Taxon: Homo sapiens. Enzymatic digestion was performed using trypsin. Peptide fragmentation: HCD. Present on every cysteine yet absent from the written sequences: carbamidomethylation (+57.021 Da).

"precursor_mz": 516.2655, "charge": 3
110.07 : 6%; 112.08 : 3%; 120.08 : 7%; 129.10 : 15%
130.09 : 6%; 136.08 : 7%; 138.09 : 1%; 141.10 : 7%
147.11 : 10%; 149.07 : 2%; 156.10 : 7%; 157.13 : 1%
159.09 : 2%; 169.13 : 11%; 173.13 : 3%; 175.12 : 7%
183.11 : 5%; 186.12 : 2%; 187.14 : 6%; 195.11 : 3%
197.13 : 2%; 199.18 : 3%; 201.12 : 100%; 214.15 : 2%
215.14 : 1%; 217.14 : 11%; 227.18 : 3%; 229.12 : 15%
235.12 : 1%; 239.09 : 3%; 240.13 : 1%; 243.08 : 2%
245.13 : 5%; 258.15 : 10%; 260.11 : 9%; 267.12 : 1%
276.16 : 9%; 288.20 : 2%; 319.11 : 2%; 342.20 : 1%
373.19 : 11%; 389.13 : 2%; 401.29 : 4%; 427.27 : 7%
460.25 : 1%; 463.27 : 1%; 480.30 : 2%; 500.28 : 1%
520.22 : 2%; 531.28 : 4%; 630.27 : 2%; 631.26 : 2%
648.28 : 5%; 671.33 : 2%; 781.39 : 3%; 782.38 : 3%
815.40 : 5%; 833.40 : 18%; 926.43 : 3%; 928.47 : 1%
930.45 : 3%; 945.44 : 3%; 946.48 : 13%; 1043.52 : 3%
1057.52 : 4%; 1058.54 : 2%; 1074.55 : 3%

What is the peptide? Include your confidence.
DILMQIGKQEDEK
Conf.: 99%

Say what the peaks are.
129.10 (y1-H2O), 130.09 (y1-NH3), 147.11 (y1), 186.12 (int GK), 199.18 (int IL-CO), 201.12 (a2), 217.14 (int LM-CO), 227.18 (int IL), 229.12 (b2), 245.13 (int LM), 258.15 (y2-H2O), 260.11 (int MQ), 276.16 (y2), 342.20 (b3), 373.19 (int LMQ), 427.27 (int QIGK), 520.22 (y4), 630.27 (y5-H2O), 631.26 (y5-NH3), 648.28 (y5), 833.40 (y7), 928.47 (y8-H2O), 946.48 (y8), 1057.52 (y9-NH3), 1074.55 (y9)

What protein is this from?
Dimethyladenosine transferase 2, mitochondrial (TFB2M, Q9H5Q4), residues 349 to 361.